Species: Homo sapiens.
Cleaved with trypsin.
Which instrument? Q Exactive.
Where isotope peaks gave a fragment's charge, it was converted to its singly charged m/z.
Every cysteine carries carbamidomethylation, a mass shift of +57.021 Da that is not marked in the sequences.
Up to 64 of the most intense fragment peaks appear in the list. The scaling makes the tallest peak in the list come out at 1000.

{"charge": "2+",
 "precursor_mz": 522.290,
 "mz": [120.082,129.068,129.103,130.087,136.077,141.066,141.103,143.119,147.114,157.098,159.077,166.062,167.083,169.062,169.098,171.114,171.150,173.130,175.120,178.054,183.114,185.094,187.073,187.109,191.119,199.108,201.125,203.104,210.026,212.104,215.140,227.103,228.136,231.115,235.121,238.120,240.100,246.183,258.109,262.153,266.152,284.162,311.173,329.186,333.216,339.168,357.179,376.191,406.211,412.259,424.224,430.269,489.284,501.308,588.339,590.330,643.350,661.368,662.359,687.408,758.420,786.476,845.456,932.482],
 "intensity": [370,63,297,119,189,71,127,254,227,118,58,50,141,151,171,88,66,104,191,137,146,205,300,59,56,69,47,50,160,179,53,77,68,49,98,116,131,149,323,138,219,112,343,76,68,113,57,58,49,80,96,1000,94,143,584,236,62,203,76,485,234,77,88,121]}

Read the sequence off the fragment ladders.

The neutral mass calculated from the precursor m/z 522.290 and charge 2+ is 1042.565 Da.

y series (read from the C-terminus; start 19.018, water plus a proton):
y1 147.114: +128.096 = K
y2 246.183: +99.069 = V
y3 333.216: +87.033 = S
y4 430.269: +97.053 = P
y5 501.308: +71.039 = A
y6 588.339: +87.031 = S
y7 687.408: +99.069 = V
y8 786.476: +99.068 = V
From the final y ion to the whole peptide (MH+): 257.10 = a gap that could be A + W, or C(+57.02) + P, or E + Q

b-ion series, N-terminus onward, starting at 1.007 (a proton):
b ion 187.073: +186.066 = a gap that could be W, or A + D, or E + G
b ion 258.109: +71.036 = A
b ion 357.179: +99.070 = V

Putting the steps together: [186.066 Da]AVVSAPSVK. This is not a full sequence.

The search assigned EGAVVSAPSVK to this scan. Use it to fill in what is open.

- EG: calculated 186.064, observed 186.066
Its calculated mass is 1042.566 Da, and the precursor gives 1042.565.

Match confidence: 0.99
Peak labels: internal GA (129.068), y1-H2O (129.103), y1-NH3 (130.087), internal AP-CO (141.103), internal AV-CO (143.119), y1 (147.114), internal PS-CO (157.098), a2 (159.077), internal PS-H2O (167.083), b2-H2O (169.062), internal AP (169.098), internal AV (171.114), internal PS (185.094), b2 (187.073), internal VS (187.109), internal GAV (228.136), b3-H2O (240.100), y2 (246.183), b3 (258.109), internal PSV-H2O (266.152), internal PSV (284.162), a4 (329.186), y3 (333.216), b4-H2O (339.168), b4 (357.179), y4-H2O (412.259), y4 (430.269), y5 (501.308), y6 (588.339), y7 (687.408), y8 (786.476)